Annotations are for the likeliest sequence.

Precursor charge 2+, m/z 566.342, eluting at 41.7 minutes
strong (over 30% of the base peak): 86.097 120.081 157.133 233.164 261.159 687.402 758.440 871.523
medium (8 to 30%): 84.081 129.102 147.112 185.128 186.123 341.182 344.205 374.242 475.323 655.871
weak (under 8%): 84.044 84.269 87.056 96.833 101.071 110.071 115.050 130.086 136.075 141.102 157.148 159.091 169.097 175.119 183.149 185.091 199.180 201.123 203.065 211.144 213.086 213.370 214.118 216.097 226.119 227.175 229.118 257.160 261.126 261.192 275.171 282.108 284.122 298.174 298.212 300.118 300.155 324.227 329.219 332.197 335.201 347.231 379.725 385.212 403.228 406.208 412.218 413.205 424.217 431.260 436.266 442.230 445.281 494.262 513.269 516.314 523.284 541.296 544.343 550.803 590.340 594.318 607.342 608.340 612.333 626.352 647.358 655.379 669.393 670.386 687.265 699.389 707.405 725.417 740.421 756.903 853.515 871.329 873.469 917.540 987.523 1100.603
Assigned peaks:
m/z 147.112: y1
m/z 347.231: y3
m/z 475.323: y4
m/z 687.402: y6
m/z 344.205: y6^2
m/z 758.440: y7
m/z 379.725: y7^2
m/z 871.523: y8
m/z 436.266: y8^2
m/z 261.159: b2
m/z 374.242: b3
m/z 445.281: b4
m/z 129.102: y1-H2O
m/z 130.086: y1-NH3
m/z 329.219: y3-H2O
m/z 669.393: y6-H2O
m/z 335.201: y6-H2O^2
m/z 740.421: y7-H2O
m/z 853.515: y8-H2O
m/z 233.164: a2
m/z 141.102: internal-AP-CO
m/z 157.133: internal-IA-CO
m/z 169.097: internal-AP
m/z 185.091: internal-PD-CO
m/z 185.128: internal-IA
m/z 199.180: internal-II-CO
m/z 201.123: internal-TV
m/z 213.086: internal-PD
m/z 227.175: internal-II
m/z 284.122: internal-APD
m/z 298.212: internal-IIA
m/z 341.182: internal-PDK
m/z 412.218: internal-APDK
m/z 442.230: internal-PDKT
m/z 541.296: internal-PDKTV
m/z 84.081: Imm-K-NH3
m/z 86.097: Imm-L/I
m/z 120.081: Imm-F
Leading candidate: FIIAPDKTVK (0.99)
Cleavages seen: 6 of 9
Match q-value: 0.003
Observed mass: 1130.669 Da
Termini: one end was not made by the enzyme
Order taken from the database: F1-I2, P5-D6, T8-V9

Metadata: Species sampled: Maribacter sp. MAR_2009_72. Sample details: strain: MAR_2009_72 (DSM 29384); material: cells; medium: HaHa_100V with 0.3 g/L casamino acids; treatment: galactose; dose: 2 g/L; time: harvest at OD600 0.25. Digestion enzyme: trypsin. Mass spectrometer Q Exactive HF, fragmentation HCD.